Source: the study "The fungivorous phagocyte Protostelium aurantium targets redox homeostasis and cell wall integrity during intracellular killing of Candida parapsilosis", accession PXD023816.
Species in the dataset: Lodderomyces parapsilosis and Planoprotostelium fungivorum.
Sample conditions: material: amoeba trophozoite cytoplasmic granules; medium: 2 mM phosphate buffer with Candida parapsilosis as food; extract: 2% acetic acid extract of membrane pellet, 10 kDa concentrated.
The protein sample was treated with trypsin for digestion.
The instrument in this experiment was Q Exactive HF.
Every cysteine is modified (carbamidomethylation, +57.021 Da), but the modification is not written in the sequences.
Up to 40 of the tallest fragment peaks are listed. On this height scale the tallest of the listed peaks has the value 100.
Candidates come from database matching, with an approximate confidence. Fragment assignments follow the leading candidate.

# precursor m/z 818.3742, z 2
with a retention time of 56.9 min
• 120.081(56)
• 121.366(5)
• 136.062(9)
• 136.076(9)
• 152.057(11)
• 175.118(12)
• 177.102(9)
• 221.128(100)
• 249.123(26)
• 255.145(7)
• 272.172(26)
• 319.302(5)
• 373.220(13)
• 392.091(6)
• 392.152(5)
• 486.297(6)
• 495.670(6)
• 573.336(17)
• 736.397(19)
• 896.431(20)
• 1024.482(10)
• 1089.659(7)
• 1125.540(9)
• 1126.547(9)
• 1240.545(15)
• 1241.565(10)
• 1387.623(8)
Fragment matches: 120.081: F immonium, 136.076: Y immonium, 175.118: y1, 221.128: a2, 249.123: b2, 255.145: y2-NH3, 272.172: y2, 373.220: y3, 486.297: y4, 573.336: y5, 736.397: y6, 896.431: y7, 1024.482: y8, 1125.540: y9, 1126.547: y9 iso1, 1240.545: y10, 1387.623: y11
Putative peptide: TFFDTQCYSLTPR
Confidence: very strong, 99%
Modifications: only the fixed ones
Source protein: Aspartic proteinase-like protein 2 isoform 2 (PROFUN_13095, A0A2P6N5B4)
Organism: Planoprotostelium fungivorum